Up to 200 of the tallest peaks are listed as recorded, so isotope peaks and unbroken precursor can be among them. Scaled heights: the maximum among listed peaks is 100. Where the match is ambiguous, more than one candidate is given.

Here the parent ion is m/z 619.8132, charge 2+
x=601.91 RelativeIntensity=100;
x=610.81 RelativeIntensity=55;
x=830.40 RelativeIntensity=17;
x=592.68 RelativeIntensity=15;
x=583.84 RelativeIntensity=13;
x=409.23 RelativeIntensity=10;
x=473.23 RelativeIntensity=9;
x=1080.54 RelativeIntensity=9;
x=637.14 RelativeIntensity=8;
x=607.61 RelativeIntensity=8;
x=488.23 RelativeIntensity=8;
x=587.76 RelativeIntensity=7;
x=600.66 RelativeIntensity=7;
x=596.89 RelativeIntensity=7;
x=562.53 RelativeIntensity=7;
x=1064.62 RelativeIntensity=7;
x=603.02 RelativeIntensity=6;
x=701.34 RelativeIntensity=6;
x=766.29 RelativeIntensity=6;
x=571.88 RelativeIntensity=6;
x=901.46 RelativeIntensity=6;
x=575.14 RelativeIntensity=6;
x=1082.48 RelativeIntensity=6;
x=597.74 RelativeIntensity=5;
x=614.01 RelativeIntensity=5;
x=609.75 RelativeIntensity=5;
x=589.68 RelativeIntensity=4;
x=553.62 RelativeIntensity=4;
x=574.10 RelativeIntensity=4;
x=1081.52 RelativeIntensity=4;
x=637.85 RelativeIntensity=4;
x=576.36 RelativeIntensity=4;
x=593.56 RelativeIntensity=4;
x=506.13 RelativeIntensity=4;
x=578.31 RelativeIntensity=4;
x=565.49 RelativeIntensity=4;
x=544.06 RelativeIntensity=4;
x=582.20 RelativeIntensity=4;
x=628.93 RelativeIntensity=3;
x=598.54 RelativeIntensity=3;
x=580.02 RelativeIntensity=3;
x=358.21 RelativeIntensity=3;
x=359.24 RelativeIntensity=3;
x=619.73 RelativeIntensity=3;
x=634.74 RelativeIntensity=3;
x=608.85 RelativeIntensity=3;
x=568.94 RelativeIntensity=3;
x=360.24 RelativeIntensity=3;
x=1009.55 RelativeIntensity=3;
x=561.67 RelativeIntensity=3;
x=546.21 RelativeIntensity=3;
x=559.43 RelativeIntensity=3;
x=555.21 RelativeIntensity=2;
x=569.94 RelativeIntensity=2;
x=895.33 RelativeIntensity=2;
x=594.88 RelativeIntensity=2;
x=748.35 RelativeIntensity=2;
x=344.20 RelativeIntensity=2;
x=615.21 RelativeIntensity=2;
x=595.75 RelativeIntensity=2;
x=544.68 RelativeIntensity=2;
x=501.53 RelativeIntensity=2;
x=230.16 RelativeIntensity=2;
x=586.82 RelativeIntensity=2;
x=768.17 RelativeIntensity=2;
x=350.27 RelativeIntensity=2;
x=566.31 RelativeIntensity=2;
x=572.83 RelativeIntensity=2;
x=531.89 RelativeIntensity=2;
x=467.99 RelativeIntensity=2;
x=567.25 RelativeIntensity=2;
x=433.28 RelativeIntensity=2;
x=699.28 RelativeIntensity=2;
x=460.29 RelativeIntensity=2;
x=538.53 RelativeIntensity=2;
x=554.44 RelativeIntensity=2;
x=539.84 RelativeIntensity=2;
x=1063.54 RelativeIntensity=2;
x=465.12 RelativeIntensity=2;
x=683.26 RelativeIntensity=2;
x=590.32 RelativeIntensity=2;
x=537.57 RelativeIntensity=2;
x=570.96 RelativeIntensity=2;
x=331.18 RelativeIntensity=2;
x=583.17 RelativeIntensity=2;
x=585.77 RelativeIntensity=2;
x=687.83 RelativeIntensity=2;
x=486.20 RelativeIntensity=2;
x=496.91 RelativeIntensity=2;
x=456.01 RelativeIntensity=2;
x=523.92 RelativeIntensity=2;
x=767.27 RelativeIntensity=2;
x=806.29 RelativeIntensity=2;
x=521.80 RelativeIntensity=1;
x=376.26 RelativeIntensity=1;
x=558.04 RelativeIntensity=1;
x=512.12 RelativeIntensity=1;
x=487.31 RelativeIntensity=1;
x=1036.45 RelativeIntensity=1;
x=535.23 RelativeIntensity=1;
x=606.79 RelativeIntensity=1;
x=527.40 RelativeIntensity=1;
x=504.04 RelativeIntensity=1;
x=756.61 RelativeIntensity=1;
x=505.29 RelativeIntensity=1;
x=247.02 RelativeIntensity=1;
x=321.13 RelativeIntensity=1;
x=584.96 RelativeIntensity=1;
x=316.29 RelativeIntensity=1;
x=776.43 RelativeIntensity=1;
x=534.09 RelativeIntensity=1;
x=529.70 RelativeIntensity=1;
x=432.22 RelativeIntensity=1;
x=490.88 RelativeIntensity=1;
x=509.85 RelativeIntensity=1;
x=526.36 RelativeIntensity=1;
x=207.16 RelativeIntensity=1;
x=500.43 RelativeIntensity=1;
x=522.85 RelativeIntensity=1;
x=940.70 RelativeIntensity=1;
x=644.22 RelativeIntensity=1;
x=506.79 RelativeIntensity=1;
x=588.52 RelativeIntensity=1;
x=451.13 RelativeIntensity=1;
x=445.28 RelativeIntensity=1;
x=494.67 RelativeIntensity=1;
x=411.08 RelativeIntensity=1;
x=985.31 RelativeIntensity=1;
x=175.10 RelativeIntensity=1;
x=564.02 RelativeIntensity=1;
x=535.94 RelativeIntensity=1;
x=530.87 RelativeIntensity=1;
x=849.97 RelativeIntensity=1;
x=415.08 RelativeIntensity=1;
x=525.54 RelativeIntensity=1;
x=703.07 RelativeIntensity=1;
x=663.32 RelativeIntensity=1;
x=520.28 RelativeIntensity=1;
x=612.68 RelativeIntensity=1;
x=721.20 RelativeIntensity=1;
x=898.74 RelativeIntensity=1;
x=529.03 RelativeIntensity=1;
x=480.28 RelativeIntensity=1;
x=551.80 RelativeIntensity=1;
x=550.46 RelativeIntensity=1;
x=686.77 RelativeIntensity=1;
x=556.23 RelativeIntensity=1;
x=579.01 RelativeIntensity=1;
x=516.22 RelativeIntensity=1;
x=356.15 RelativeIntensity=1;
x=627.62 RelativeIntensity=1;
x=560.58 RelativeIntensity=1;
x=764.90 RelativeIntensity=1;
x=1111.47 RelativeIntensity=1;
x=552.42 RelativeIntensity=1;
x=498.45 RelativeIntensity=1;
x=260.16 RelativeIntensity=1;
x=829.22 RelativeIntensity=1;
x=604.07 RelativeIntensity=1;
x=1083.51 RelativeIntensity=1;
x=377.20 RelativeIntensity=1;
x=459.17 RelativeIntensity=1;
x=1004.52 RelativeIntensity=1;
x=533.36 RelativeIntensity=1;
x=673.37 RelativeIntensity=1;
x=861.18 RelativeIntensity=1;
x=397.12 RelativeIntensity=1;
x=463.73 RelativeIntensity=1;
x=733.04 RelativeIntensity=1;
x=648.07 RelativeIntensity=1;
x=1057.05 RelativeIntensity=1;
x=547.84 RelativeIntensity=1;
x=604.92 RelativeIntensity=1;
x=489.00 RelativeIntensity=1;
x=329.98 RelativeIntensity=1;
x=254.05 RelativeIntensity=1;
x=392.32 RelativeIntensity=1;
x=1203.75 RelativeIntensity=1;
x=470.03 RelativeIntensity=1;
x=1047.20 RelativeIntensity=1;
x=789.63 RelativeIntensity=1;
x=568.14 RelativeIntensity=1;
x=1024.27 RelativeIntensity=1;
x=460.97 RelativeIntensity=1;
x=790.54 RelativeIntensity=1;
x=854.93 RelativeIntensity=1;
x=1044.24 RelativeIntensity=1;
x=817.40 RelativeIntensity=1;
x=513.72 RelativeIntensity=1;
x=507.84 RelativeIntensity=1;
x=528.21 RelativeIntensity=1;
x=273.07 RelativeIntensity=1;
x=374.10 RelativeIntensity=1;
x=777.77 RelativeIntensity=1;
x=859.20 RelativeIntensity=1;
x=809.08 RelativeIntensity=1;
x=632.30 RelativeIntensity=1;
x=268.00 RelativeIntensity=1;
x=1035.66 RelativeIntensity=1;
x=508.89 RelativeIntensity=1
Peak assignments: 409.23 (y3), 637.14 (y5), 766.29 (y6), 895.33 (y7), 344.20 (b1), 473.23 (b2), 701.34 (b4), 830.40 (b5), 901.46 (b6), 1064.62 (b7), 748.35 (y6-H2O), 610.81 (parent-H2O++), 767.27 (y6 isotope)
ID: [TMT6plex]-NEEVEAYR, probability 0.99
Calculated mass: 1237.6142 Da
Precursor mass error: -1.9 ppm
Bonds covered: 7 of 7
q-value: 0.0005
Protein match: Apolipoprotein A-I (Apoa1, P04639)
Location: 132-139
Protein's organism: Rattus norvegicus
Observed mass: 1237.612 Da
Order not shown by the fragments: none

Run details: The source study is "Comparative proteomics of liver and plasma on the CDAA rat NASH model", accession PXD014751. Sampled organism(s): Rattus norvegicus. Sample details: strain: Han Wistar (RjHan:WI); time: 12 weeks on diet; diet: CDAA and CSAA animals mixed in one TMT plex. Peptides were generated by digestion with trypsin. Spectra were recorded on Orbitrap Fusion Lumos using CID fragmentation. Low-resolution MS/MS; allow 0.5 m/z on fragment masses.